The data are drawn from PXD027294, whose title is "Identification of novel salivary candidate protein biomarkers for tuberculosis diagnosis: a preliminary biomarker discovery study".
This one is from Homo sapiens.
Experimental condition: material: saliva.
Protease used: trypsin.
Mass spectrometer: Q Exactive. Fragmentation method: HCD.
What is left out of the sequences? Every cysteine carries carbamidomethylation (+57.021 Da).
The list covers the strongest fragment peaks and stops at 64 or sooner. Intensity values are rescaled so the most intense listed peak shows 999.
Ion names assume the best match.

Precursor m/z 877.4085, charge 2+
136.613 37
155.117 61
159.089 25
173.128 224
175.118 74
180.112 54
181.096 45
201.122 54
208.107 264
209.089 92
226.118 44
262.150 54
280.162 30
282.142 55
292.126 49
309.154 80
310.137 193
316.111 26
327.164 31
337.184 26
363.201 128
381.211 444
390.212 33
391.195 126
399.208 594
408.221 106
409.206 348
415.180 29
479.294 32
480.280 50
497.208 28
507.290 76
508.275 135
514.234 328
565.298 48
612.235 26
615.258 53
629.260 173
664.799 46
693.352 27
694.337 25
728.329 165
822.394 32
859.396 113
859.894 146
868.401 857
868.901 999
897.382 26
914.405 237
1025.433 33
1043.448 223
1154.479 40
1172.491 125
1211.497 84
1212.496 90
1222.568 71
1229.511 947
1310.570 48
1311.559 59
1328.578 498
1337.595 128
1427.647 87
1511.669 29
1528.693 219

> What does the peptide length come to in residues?
The peptide has 15 residues.

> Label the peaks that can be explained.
[(175.118, "y1"), (262.150, "y2"), (399.208, "y3"), (514.234, "y4"), (629.260, "y5"), (728.329, "y6"), (914.405, "y7"), (1043.448, "y8"), (1172.491, "y9"), (1229.511, "y10"), (615.258, "y10^2"), (1328.578, "y11"), (664.799, "y11^2"), (1427.647, "y12"), (1528.693, "y13"), (226.118, "b2"), (327.164, "b3"), (497.208, "y4-NH3"), (612.235, "y5-NH3"), (897.382, "y7-NH3"), (1025.433, "y8-H2O"), (1154.479, "y9-H2O"), (1211.497, "y10-H2O"), (1212.496, "y10-NH3"), (1310.570, "y11-H2O"), (1311.559, "y11-NH3"), (1511.669, "y13-NH3"), (208.107, "b2-H2O"), (209.089, "b2-NH3"), (309.154, "b3-H2O"), (310.137, "b3-NH3"), (408.221, "b4-H2O"), (409.206, "b4-NH3"), (507.290, "b5-H2O"), (508.275, "b5-NH3"), (565.298, "b6-NH3"), (693.352, "b7-H2O"), (694.337, "b7-NH3"), (822.394, "b8-H2O"), (1222.568, "b11-H2O"), (1337.595, "b12-H2O"), (868.401, "prec-H2O^2"), (173.128, "internal-TV-CO"), (201.122, "internal-TV"), (316.111, "internal-GEE"), (415.180, "internal-VGEE"), (159.089, "Imm-W"), (868.901, "prec-H2O^2 13C")]

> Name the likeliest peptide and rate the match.
QPTVVGEEWVDDHSR
Posterior probability: 99%

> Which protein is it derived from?
Cornulin (CRNN, Q9UBG3), residues 434 to 448.

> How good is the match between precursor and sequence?
The expected m/z is 877.4106, making the error -2.4 ppm.

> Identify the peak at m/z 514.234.
That's y4 at m/z 514.234, in other words the last 4 residues (DHSR), charge 1+.